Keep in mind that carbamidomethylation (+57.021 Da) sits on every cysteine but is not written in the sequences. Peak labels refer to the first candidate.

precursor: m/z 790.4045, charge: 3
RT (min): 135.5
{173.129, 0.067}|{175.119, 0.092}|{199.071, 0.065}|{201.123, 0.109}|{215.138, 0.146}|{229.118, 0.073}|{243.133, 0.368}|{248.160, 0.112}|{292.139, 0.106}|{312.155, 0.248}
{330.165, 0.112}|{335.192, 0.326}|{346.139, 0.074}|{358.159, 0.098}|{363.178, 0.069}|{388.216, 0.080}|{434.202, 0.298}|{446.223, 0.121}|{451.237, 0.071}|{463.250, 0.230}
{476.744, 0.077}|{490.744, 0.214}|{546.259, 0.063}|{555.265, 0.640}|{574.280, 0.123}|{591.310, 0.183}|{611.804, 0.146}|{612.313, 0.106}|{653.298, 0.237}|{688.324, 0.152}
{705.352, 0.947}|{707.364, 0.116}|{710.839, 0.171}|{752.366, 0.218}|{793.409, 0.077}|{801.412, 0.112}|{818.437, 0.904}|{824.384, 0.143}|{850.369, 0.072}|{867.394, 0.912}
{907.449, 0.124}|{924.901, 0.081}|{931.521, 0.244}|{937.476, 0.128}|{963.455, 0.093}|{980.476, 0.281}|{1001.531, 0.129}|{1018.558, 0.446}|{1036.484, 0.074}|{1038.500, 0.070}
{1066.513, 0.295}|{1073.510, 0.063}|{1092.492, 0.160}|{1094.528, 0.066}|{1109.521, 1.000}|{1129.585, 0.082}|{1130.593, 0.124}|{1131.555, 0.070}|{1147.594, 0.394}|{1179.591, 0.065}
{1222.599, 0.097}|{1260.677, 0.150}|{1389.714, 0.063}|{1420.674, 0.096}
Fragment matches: int(SL-CO) (173.129) | int(SL) (201.123) | int(LE-CO) (215.138) | int(DL) (229.118) | int(LE) (243.133) | y(2) (248.160) | b(2)-NH3 (292.139) | int(IES-H2O) (312.155) | int(IES) (330.165) | y(3) (335.192) | int(DLE) (358.159) | b(3)-NH3 (363.178) | b(8)++ (434.202) | y(4)-NH3 (446.223) | b(4) (451.237) | y(4) (463.250) | b(9)++ (490.744) | b(10)-H2O++ (546.259) | b(10)++ (555.265) | y(5)-NH3 (574.280) | y(5) (591.310) | b(11)++ (611.804) | b(6) (653.298) | y(6)-NH3 (688.324) | y(6) (705.352) | b(13)-H2O++ (710.839) | b(7) (752.366) | y(7)-NH3 (801.412) | y(7) (818.437) | b(8)-NH3 (850.369) | b(8) (867.394) | y(8) (931.521) | b(9)-NH3 (963.455) | b(9) (980.476) | y(9)-NH3 (1001.531) | y(9) (1018.558) | b(10)-NH3 (1092.492) | b(10) (1109.521) | y(10)-H2O (1129.585) | y(10) (1147.594) | b(11) (1222.599) | y(11) (1260.677) | y(12) (1389.714) | b(13)-H2O (1420.674)
First choice: [+43.0058]-KHAASDVDLEIESLLNQQSTK
Reliability: confident, 99%
Calculated monoisotopic mass: 2368.1870 Da; Intensity explained: 85%; Bonds covered: 15 of 20; Protein: N(6)-adenosine-methyltransferase catalytic subunit METTL3 (METTL3, Q86U44); Residues: 215-235; Neutral mass: 2368.192 Da; Residues the ladder does not order: K1-A4, S5-D6, T20-K21

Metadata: The sample derives from Homo sapiens. Experimental condition: strain: LoVo. The proteins underwent trypsin digestion. The experiment used HCD for fragmentation.